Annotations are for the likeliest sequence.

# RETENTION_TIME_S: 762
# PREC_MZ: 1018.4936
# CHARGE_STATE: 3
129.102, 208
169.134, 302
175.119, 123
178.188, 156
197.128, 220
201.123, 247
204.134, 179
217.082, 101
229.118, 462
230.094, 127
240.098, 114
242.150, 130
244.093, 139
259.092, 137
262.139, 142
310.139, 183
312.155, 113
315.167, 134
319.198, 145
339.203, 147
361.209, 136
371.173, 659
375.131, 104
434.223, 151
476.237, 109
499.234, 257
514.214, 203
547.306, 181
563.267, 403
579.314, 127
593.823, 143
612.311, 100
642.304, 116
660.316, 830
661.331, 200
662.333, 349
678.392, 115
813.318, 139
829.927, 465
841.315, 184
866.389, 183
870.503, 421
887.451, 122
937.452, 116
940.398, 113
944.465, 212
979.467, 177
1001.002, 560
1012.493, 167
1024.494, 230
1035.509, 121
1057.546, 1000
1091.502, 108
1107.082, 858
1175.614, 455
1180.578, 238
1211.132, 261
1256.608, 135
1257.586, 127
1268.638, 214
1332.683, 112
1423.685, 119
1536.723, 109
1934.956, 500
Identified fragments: 175.119 -> y1; 259.092 -> b2; 375.131 -> MQD internal; 593.823 -> y10++; 813.318 -> a7; 829.927 -> y14++; 841.315 -> b7; 870.503 -> y8; 887.451 -> y15++; 944.465 -> y16++; 1001.002 -> y17++; 1012.493 -> precursor-H2O+++; 1057.546 -> y18++; 1107.082 -> y19++; 1175.614 -> y20++; 1211.132 -> y21++; 1268.638 -> y22++; 1332.683 -> y23++
Top candidate: EEMQDAHVILNDITEEC[Carbamidomethyl]RPPSSLITR
Confidence: 0.99
Matched intensity: 38%
Bond coverage: 14 of 25
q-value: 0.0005
Precursor neutral mass: 3052.459 Da
Residues whose order the peaks leave open: I13-E16, C17-R18, P19-T25

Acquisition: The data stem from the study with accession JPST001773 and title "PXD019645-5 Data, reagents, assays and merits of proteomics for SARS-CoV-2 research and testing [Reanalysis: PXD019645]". Deep-scale proteomes of cell line models used in SARS-CoV-2 research (Calu-3, Caco-2, ACE2-transfected A549, Vero E6) and proteome changes upon viral infection of Vero E6 cells, reanalysed here. The digestion used trypsin. For these measurements the instrument was Orbitrap Fusion Lumos.